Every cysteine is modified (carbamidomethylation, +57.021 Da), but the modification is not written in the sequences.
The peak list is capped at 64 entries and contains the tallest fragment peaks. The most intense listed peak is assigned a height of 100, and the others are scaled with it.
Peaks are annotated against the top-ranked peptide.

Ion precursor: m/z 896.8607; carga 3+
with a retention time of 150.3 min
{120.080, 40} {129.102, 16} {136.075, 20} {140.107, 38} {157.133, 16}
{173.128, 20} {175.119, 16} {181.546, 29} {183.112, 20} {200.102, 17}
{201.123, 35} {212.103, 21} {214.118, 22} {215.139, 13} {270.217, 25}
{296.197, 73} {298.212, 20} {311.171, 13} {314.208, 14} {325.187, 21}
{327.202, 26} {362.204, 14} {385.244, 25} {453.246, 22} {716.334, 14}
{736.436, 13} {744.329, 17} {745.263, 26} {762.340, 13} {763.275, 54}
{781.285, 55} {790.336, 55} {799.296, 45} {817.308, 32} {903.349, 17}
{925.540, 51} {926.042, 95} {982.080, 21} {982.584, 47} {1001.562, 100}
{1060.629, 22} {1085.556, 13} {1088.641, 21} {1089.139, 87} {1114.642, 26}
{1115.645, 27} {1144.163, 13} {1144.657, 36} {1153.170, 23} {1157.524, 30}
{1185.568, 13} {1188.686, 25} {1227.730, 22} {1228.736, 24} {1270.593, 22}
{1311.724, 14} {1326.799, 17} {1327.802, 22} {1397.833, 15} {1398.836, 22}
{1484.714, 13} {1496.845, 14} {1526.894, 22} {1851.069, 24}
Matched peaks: 362.20 = y3 +SQK, 1001.56 = y8, 1114.64 = y9 +L, 1227.73 = y10 +L, 1326.80 = y11 +V, 1397.83 = y12 +A, 925.54 = y16++, 982.08 = y17++ +L, 1088.64 = y20++ +GGV, 201.12 = b2 +VT, 314.21 = b3 +I, 385.24 = b4 +A, 129.10 = y1-H2O, 1144.16 = y21-NH3++, 183.11 = b2-H2O, 296.20 = b3-H2O, 173.13 = a2, 214.12 = int GGV, 325.19 = int LPN, 327.20 = int GGVL, 453.25 = int PNIQ, 926.04 = y16++ iso1, 982.58 = y17++ iso1, 1115.65 = y9 iso1, 1228.74 = y10 iso1, 1327.80 = y11 iso1, 1398.84 = y12 iso1
First choice: VTIAQGGVLPNIQAVLLPKK[+56.0262]TESQK
Assignment confidence: low, 45%
Also possible: VTIAQGGVLPNIQAVLLPK[+56.0262]KTESQK (low, 45%)
The fragments leave the site open.
Organism: Homo sapiens
Observed mass: 2687.560 Da

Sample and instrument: Organisms in this study: Escherichia coli and Homo sapiens. Experimental condition: strain: A549; material: cells; treatment: 4% formaldehyde fixation; dose: 1 mM labeling reagent; time: 30 min labeling; medium: Ham's F-12K with 10% FBS. The proteins had been digested by trypsin. Spectra were acquired by HCD fragmentation; the instrument was Orbitrap Eclipse.